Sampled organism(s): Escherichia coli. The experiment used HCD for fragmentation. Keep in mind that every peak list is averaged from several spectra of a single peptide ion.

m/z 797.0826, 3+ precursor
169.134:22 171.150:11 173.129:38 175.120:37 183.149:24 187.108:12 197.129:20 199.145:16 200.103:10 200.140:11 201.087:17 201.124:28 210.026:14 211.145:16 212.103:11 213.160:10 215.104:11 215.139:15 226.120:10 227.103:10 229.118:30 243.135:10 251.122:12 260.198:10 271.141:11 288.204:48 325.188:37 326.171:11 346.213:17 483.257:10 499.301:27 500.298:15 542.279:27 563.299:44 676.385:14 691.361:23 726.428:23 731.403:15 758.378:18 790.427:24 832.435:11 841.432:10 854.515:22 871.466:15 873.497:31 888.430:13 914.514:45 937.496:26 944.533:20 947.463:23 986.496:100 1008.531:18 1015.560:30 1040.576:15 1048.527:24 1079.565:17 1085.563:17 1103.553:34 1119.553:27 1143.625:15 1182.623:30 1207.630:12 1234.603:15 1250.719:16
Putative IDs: {"VPGTQFQLDPVQAAFNIGAM[Oxidation]IR": "high, 99%"}
Theoretical neutral mass: 2388.2260 Da; Explained intensity: 50%; Bond coverage: 14 of 21; Organism: Escherichia coli
Marked peaks:
169.134 22 a2+
171.150 11 ?
173.129 38 ?
175.120 37 y1+
183.149 24 ?
187.108 12 ?
197.129 20 b2+
199.145 16 ?
200.103 10 ?
200.140 11 ?
201.087 17 ?
201.124 28 ?
210.026 14 ?
211.145 16 ?
212.103 11 ?
213.160 10 ?
215.104 11 ?
215.139 15 ?
226.120 10 ?
227.103 10 ?
229.118 30 ?
243.135 10 ?
251.122 12 ?
260.198 10 ?
271.141 11 internal-QAA
288.204 48 y2+
325.188 37 internal-PVQ
326.171 11 internal-LDP
346.213 17 ?
483.257 10 b5+
499.301 27 y5-CH4SO+
500.298 15 y5-CH4SO+ 13C
542.279 27 ?
563.299 44 y5+
676.385 14 y6+
691.361 23 ?
726.428 23 y7-CH4SO+
731.403 15 ?
758.378 18 b7+
790.427 24 y7+
832.435 11 ?
841.432 10 ?
854.515 22 ?
871.466 15 b8+
873.497 31 y8-CH4SO+
888.430 13 ?
914.514 45 ?
937.496 26 y8+
944.533 20 y9-CH4SO+
947.463 23 ?
986.496 100 b9+
1008.531 18 y9+
1015.560 30 y10-CH4SO+
1040.576 15 ?
1048.527 24 ?
1079.565 17 y10+
1085.563 17 ?
1103.553 34 ?
1119.553 27 ?
1143.625 15 y11-CH4SO+
1182.623 30 b11+
1207.630 12 y11+
1234.603 15 ?
1250.719 16 ?